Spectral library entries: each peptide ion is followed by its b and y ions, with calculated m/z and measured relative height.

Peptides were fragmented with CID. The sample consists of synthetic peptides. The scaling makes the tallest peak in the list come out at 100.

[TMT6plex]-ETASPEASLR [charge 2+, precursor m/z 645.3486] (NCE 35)
288.2030 4 y_2
359.2128 35 b_1
375.2350 3 y_3
446.2722 99 y_4
460.2605 21 b_2
531.2976 31 b_3
575.3148 2 y_5
618.3297 78 b_4
672.3675 31 y_6
715.3824 2 b_5
759.3995 27 y_7
830.4366 30 y_8
844.4250 100 b_6
915.4621 31 b_7
931.4843 71 y_9
1002.4941 29 b_8
1115.5781 22 b_9

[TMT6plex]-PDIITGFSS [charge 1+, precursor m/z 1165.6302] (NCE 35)
442.2499 66 b_2
555.3340 45 b_3
668.4180 62 b_4
769.4657 32 b_5
826.4872 40 b_6
973.5556 100 b_7
1060.5876 65 b_8

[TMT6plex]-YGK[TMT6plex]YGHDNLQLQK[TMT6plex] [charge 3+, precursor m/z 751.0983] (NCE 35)
376.2757 17 y_1
393.2336 2 b_1
404.2601 3 b_3^2
485.7917 4 b_4^2
486.8056 3 y_6^2
504.3343 18 y_2
514.3025 7 b_5^2
582.8319 19 b_6^2
612.8485 2 y_8^2
617.4184 30 y_3
640.3454 100 b_7^2
641.3593 15 y_9^2
697.3669 62 b_8^2
722.8909 22 y_10^2
753.9089 3 b_9^2
807.5129 3 b_3
817.9382 54 b_10^2
858.5610 12 y_5
874.4802 19 b_11^2
901.5199 2 y_11^2
930.0306 10 y_12^2
938.5095 17 b_12^2
970.5762 4 b_4
972.6039 44 y_6
1027.5977 6 b_5
1087.6309 8 y_7
1164.6566 6 b_6
1224.6898 1 y_8
1279.6836 3 b_7
1281.7113 3 y_9
1444.7745 1 y_10

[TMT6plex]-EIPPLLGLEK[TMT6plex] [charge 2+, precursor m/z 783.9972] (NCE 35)
359.2128 38 b_1
376.2757 8 y_1
472.2969 45 b_2
505.3183 5 y_2
548.3524 25 y_8^2
569.3496 4 b_3
618.4024 3 y_3
675.4238 12 y_4
788.5079 2 y_5
892.5705 5 b_6
901.5920 3 y_6
949.5920 2 b_7
998.6448 7 y_7
1062.6760 2 b_8
1095.6975 100 y_8
1191.7186 6 b_9
1208.7816 8 y_9

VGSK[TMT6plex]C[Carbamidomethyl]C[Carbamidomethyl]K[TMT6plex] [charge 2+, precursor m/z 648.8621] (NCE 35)
376.2757 22 y_1
461.2278 1 b_6^2
527.3011 1 y_4^2
536.3064 67 y_2
570.8171 3 y_5^2
599.3278 100 y_6^2
601.3871 2 b_4
761.4177 18 b_5
921.4484 4 b_6
1140.6270 2 y_5

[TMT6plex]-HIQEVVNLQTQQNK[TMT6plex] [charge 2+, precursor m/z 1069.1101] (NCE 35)
367.2291 40 b_1
376.2757 16 y_1
480.3132 45 b_2
490.3187 24 y_2
581.8427 2 b_8^2
601.8382 9 y_8^2
608.3718 38 b_3
618.3773 32 y_3
737.4144 91 b_4
746.4358 24 y_4
829.4572 5 y_12^2
836.4828 98 b_5
847.4835 73 y_5
935.5512 96 b_6
975.5421 64 y_6
1049.5941 53 b_7
1088.6261 36 y_7
1162.6782 53 b_8
1202.6691 100 y_8
1290.7367 45 b_9
1301.7374 71 y_9
1391.7844 7 b_10
1400.8059 40 y_10
1519.8430 14 b_11
1529.8485 24 y_11
1647.9016 11 b_12
1657.9071 34 y_12
1761.9445 9 b_13
1770.9911 27 y_13

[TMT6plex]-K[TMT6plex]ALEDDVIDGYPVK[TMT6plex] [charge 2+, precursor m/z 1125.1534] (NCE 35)
376.2757 13 y_1
475.3441 3 y_2
572.3969 55 y_3
587.4281 9 b_1
615.3607 3 b_7^2
658.4652 6 b_2
671.9028 2 b_8^2
729.4162 4 b_9^2
735.4603 6 y_4
757.9269 5 b_10^2
771.5493 7 b_3
792.4817 100 y_5
839.4586 4 b_11^2
900.5919 11 b_4
907.5087 10 y_6
937.5192 4 b_13^2
1015.6188 40 b_5
1020.5927 6 y_7
1130.6458 13 b_6
1229.7142 7 b_7
1234.6881 18 y_9
1342.7982 10 b_8
1349.7150 4 y_10
1457.8252 87 b_9
1478.7576 3 y_11
1514.8467 3 b_10
1591.8417 3 y_12
1662.8788 4 y_13
1677.9100 22 b_11
1874.0311 6 b_13

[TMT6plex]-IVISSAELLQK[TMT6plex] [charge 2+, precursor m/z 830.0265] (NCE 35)
343.2543 62 b_1
376.2757 38 y_1
442.3227 84 b_2
504.3343 47 y_2
555.4067 63 b_3
617.4184 49 y_3
642.4388 34 b_4
729.4708 21 b_5
730.5024 50 y_4
800.5079 20 b_6
859.5450 32 y_5
929.5505 59 b_7
930.5822 49 y_6
1017.6142 41 y_7
1042.6345 51 b_8
1104.6462 100 y_8
1155.7186 40 b_9
1217.7302 68 y_9
1283.7772 22 b_10
1316.7987 75 y_10

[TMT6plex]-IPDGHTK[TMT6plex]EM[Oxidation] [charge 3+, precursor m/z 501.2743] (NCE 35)
166.0532 2 y_1
343.2543 4 b_1
375.2108 8 b_5^2
425.7346 8 b_6^2
440.3070 8 b_2
474.2445 100 y_6^2
555.3340 46 b_3
580.2844 4 y_8^2
604.3636 6 b_7^2
612.3555 6 b_4
652.3537 4 y_3
668.8849 6 b_8^2
753.4014 8 y_4

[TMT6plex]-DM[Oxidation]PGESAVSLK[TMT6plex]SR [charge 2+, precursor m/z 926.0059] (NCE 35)
345.1971 40 b_1
492.2325 11 b_2
538.8349 4 y_8^2
619.4089 9 y_3
631.8669 7 y_10^2
680.3933 22 y_11^2
732.4929 7 y_4
753.9110 100 y_12^2
775.3494 16 b_5
795.4341 4 b_11^2
819.5250 22 y_5
838.9501 7 b_12^2
862.3814 16 b_6
918.5934 4 y_6
989.6305 11 y_7
1032.4869 7 b_8
1076.6625 42 y_8
1205.7051 4 y_9
1262.7266 4 y_10
1359.7793 49 y_11
1506.8147 13 y_12
1676.8929 4 b_12

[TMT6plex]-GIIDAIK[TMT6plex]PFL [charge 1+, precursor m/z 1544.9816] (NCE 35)
513.3598 1 b_3
628.3867 14 b_4
699.4238 8 b_5
733.4810 9 y_4
812.5079 12 b_6
846.5651 3 y_5
917.6022 15 y_6
1032.6292 3 y_7
1145.7131 2 y_8
1169.7659 100 b_7
1266.8186 2 b_8
1413.8870 10 b_9